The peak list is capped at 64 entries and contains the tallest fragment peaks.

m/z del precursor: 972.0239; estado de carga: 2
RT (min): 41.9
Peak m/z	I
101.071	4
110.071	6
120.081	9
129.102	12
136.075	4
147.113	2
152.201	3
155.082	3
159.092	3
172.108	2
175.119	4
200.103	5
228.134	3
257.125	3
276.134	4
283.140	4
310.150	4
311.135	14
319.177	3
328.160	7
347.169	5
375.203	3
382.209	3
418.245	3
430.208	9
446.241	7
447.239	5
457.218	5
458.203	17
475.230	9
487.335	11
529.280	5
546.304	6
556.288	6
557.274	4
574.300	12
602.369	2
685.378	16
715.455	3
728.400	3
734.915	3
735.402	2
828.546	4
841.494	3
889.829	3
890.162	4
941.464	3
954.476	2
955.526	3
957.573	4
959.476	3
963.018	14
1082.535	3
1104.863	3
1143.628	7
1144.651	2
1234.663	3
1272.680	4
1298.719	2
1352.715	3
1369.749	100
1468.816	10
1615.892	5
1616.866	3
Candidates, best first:
  QAGAFVPEWELLDKAIR, 99%
Calculated monoisotopic mass: 1942.0312 Da | Precursor error: +1.0 ppm | Share of listed intensity explained: 71% | Cleavages seen: 10 of 16 | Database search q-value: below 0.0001 | Protein match: 2-dehydropantoate 2-reductase (Amuc_1859, B2UN62) | Residues whose order the peaks leave open: Q1-A2, P7-W9, E10-L11, K14-I16
Fragment assignments: 1369.749 [y11]; 458.203 [b5-NH3]; 685.378 [y11^2]; 311.135 [b4-NH3]; 963.018 [prec-H2O^2]; 574.300 [b6]; 487.335 [y4]; 1468.816 [y12]; 475.230 [b5]; 120.081 [imm(F)]; 328.160 [b4]; 556.288 [b6-H2O]; 546.304 [a6]; 200.103 [b2]; 1615.892 [y13]; 347.169 [internal AGAF]; 457.218 [b5-H2O]; 447.239 [a5]; 276.134 [internal GAF]; 557.274 [b6-NH3]; 175.119 [y1]; 957.573 [y8]; 310.150 [b4-H2O]; 101.071 [a1]; 257.125 [b3]; 159.092 [imm(W)]; 734.915 [y12^2]; 375.203 [internal GAFV]; 715.455 [y6]; 1352.715 [y11-NH3]; 172.108 [a2]; 602.369 [y5]

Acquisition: The sample originates from Akkermansia muciniphila ATCC BAA-835. Sample details: strain: MucT (ATCC BAA-835); material: cells; medium: basal medium; treatment: vehicle control; time: 21 h. Digest: trypsin. Precursors were fragmented using HCD; instrument: Orbitrap Exploris 480.